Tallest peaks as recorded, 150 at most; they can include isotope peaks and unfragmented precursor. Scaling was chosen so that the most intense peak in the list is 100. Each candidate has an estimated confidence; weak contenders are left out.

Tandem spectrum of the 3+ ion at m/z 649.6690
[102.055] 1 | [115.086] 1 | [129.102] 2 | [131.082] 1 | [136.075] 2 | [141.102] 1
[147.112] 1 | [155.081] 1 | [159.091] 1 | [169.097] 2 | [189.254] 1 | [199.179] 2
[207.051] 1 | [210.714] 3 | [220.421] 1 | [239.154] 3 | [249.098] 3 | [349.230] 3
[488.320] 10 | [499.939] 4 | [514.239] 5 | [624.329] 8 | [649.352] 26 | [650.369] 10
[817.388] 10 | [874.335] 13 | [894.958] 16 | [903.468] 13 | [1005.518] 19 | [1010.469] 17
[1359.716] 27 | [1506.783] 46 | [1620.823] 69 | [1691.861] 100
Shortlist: {"TGPANFLSGLRDDDSLLR": "90%"}
Modifications: none
Elemental formula: C83H135N25O29
Theoretical neutral mass: 1945.9858 Da
Bonds covered: 6 of 17
Neutral mass: 1945.985 Da
Matched peaks:
y15+: 1691.861
y14+: 1620.823
y13+: 1506.783
y12+: 1359.716
y16++: 894.958
y4+: 488.320
int. PA: 169.097
int. PA-CO: 141.102
int. GP: 155.081
a2+: 131.082

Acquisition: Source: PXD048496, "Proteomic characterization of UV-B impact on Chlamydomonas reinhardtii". Species: Chlamydomonas reinhardtii. Experimental condition: material: cells, membrane-enriched pellet; treatment: UV-B; time: 16 h; medium: High Salt Medium. Enzyme: trypsin. Measurements were performed with Q Exactive HF as the instrument.